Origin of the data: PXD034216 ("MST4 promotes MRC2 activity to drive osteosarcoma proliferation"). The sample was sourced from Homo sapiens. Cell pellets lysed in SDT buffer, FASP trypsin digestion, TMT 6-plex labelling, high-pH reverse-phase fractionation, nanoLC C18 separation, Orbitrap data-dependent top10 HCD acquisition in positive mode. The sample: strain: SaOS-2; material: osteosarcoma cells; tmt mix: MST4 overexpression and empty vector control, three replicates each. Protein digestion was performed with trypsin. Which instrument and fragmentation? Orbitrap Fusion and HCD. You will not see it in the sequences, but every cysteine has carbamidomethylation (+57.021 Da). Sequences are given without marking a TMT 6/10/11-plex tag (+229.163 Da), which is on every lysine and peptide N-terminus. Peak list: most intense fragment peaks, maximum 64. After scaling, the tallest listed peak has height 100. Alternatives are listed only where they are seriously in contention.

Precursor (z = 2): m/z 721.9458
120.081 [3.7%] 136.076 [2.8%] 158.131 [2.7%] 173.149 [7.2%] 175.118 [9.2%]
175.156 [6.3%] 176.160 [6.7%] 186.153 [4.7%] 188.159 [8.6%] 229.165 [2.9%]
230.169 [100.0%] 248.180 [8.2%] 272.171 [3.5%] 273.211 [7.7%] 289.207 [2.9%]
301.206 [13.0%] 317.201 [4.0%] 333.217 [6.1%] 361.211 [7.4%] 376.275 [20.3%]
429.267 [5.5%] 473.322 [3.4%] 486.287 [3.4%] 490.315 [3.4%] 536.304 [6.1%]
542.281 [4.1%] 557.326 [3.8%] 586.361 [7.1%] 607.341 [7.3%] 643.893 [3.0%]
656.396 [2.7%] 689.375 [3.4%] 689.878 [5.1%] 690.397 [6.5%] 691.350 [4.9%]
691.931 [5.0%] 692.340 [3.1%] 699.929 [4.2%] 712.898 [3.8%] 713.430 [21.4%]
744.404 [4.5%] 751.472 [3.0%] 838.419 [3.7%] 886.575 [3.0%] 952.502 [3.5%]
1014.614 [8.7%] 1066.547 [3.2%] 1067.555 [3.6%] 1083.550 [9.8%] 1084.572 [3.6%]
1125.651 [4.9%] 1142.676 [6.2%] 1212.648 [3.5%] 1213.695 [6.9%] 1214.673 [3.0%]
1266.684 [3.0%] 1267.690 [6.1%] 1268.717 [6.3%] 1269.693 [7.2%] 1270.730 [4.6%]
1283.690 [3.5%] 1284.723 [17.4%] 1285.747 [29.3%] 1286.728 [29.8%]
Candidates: {"AQGAVTGKPR": 0.99}
Mods: only the fixed ones | Molecular formula: C57[13C]8H113N17[15N]2O17 | Error: -0.0 ppm | Cleavages seen: 7 of 9 | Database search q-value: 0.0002 | Source protein: DNA repair protein XRCC1 (XRCC1, P18887) | Position in protein: 291-300
Peak assignments:
y1	175.118
whole tag	230.169
y2	272.171
a1	273.211
b1	301.206
b2	429.267
b3	486.287
b4	557.326
b8 2+	586.361
b5	656.396
p-NH3 2+	713.430
y6	886.575
y8	1014.614
y9-NH3	1125.651
y9	1142.676